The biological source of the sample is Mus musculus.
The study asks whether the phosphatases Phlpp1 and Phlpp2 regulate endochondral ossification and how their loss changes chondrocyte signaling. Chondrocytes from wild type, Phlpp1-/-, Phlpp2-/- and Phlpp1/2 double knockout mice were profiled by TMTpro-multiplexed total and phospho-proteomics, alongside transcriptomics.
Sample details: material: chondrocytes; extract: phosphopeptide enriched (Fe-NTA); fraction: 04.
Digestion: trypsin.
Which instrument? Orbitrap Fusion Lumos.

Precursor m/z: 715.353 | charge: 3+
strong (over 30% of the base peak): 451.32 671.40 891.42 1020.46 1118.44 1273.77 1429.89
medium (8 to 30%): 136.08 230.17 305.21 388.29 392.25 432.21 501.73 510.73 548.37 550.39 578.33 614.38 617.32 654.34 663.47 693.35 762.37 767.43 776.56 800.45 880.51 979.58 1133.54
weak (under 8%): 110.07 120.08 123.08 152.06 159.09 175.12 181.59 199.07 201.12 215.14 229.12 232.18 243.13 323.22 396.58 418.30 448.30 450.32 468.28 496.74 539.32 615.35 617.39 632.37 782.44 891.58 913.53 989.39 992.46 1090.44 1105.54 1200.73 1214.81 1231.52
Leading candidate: (+304.21)-SWDS(+79.97)EEILEGYK(+304.21)
P(correct): 0.99
PTMs: a TMTpro tag on the N-terminus, phosphorylation on S4 and a TMTpro tag on K12
Chemical formula: C81[13C]14H145N16[15N]4O33P
Share of listed intensity explained: 40%
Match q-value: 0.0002
Protein's organism: Mus musculus
Ion assignments: immonium Y = 136.08, immonium W = 159.09, tag ion = 305.21, b1 = 392.25, y1 = 451.32, b2 = 578.33, y2 = 614.38, y3 = 671.40, b3 = 693.35, b4-98 = 762.37, y4-18 = 782.44, y4 = 800.45, b5-98 = 891.42, y5 = 913.53, b5 = 989.39, b6-98 = 1020.46, a6 = 1090.44, b6 = 1118.44, b7-98 = 1133.54, b7 = 1231.52
Likely interfering peptide: (+304.21)-SFDLLVK(+304.21)/2 at m/z 715.45, with b2 = 539.32, y2 = 550.39, b3 = 654.34, y3 = 663.47, b4 = 767.43, y4 = 776.56, b5 = 880.51, y5 = 891.58, b6 = 979.58